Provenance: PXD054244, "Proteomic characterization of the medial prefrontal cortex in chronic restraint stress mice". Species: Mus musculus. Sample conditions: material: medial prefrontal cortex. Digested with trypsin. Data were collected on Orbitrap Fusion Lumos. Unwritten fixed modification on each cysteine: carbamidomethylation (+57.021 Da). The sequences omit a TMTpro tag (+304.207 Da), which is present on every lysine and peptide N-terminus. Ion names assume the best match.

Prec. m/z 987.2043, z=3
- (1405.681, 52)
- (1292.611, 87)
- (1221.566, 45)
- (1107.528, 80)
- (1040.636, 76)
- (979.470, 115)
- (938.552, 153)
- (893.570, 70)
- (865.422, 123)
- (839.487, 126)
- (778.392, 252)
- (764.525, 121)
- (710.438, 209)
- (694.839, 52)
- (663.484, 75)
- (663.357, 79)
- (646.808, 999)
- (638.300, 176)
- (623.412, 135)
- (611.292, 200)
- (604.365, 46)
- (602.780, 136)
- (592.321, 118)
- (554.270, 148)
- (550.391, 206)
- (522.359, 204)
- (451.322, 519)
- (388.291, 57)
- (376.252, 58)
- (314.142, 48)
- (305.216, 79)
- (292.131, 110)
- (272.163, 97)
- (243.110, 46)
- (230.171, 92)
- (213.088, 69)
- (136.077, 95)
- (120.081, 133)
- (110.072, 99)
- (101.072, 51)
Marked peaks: 101.07 Imm-Q, 136.08 Imm-Y, 243.11 int NQ, 292.13 int YQ, 305.22 cleaved tag, 376.25 b1, 451.32 y1, 522.36 y2, 592.32 b3, 623.41 y3, 663.36 b4, 710.44 y4, 778.39 b5, 839.49 y5, 865.42 b6, 938.55 y6, 979.47 b7, 1107.53 b8, 1221.57 b9, 1292.61 b10, 1405.68 b11
Top candidate: ATDADSNQNALLVYQIVESTAK
Estimated confidence: almost certain
Molecular formula: C116[13C]14H213N29[15N]4O44
Theoretical neutral mass: 2958.5795 Da
Precursor mass error: +3.9 ppm
Matched intensity: 49%
Bond coverage: 16 of 21
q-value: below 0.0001
Source protein: Protocadherin Fat 3 (Fat3, Q8BNA6)
Protein positions: 1799-1820
Taxon: Mus musculus